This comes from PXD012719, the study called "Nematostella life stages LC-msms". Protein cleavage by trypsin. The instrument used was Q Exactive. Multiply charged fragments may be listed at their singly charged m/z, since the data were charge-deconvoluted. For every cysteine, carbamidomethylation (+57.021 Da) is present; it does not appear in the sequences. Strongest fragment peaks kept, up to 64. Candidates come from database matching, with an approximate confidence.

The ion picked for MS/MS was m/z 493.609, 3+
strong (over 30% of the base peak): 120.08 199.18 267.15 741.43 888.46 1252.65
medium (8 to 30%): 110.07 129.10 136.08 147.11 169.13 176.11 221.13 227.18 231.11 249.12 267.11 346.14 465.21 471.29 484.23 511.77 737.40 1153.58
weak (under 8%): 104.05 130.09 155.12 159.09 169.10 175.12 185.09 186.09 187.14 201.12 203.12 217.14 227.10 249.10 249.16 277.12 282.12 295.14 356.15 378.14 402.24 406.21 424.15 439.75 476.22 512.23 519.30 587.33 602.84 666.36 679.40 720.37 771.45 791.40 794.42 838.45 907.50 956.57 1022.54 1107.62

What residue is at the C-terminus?
R (arginine).

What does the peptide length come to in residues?
Length: 14 residues.

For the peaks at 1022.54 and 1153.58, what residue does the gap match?
The two peaks differ by 131.04; this matches methionine (M), residue mass 131.04.

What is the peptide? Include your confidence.
LIVMSGHPLEGIGR (confidence 0.99)

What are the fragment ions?
104.05 = immonium M | 110.07 = immonium H | 175.12 = y1 | 199.18 = a2 | 227.18 = b2 | 282.12 = internal-SGH | 402.24 = y4 | 439.75 = y8(2+) | 511.77 = y10(2+) | 741.43 = y7 | 1022.54 = y10 | 1153.58 = y11 | 1252.65 = y12

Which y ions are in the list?
y1, y4, y7, y8, y10, y11 and y12.

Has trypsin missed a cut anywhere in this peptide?
Missed sites: 0.

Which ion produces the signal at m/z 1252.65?
The signal at m/z 1252.65 corresponds to y12, namely the last 12 residues (VMSGHPLEGIGR), charge 1+.